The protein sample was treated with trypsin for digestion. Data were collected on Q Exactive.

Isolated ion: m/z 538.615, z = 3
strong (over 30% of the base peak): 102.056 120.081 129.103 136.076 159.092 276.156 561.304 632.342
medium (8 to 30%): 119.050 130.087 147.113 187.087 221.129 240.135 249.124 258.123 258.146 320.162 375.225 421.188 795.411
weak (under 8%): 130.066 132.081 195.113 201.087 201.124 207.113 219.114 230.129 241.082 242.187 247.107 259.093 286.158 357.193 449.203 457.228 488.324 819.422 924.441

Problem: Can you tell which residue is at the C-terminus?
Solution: Lysine (K).

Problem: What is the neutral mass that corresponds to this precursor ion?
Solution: 1612.823 Da, which is the difference m/z − 1.00728 multiplied by 3.

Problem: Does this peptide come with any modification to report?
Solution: No, there is none to report.

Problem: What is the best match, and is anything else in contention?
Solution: LKTFAEEYAWVEK
Chance of being right: 99%

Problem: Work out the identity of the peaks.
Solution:
| m/z | ion |
|---|---|
| 102.056 | imm E |
| 120.081 | imm F |
| 129.103 | y1-H2O |
| 130.087 | y1-NH3 |
| 136.076 | imm Y |
| 147.113 | y1 |
| 159.092 | imm W |
| 201.087 | int. AE |
| 219.114 | int. FA |
| 221.129 | int. TF-CO |
| 230.129 | int. AW-CO |
| 241.082 | int. EE-H2O |
| 242.187 | b2 |
| 249.124 | int. TF |
| 258.123 | int. AW |
| 258.146 | y2-H2O |
| 259.093 | int. EE |
| 276.156 | y2 |
| 286.158 | int. WV |
| 320.162 | int. TFA |
| 357.193 | int. AWV |
| 375.225 | y3 |
| 421.188 | int. YAW |
| 449.203 | int. TFAE |
| 561.304 | y4 |
| 632.342 | y5 |
| 795.411 | y6 |
| 819.422 | b7 |
| 924.441 | y7 |